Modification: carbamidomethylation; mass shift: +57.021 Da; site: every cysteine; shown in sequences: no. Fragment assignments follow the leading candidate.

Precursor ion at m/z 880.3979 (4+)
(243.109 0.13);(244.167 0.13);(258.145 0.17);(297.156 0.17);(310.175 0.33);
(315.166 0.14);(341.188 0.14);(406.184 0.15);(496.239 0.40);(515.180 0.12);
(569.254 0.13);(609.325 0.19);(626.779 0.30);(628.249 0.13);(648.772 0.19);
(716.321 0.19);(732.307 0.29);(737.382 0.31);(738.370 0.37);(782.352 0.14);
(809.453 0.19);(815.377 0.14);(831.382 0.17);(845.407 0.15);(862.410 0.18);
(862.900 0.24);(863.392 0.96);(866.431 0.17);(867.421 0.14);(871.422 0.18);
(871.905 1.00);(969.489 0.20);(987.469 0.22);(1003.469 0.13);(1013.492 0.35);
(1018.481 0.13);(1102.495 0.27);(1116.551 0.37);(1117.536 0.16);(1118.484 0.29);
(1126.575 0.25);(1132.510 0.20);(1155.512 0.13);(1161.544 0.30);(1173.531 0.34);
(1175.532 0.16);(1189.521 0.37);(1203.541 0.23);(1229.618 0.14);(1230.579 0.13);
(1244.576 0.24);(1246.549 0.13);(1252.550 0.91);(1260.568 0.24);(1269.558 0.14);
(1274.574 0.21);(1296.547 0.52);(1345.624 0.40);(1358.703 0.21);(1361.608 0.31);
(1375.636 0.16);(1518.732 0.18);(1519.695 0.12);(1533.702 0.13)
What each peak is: none
Candidate peptides: no reliable match

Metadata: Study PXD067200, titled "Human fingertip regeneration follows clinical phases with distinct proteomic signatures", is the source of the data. The material is from Homo sapiens. The sample: material: wound fluid; clinical group: fingertip amputation wound; treatment: silicone finger cap. Peptides were produced with trypsin as the protease. Instrument used: Q Exactive HF.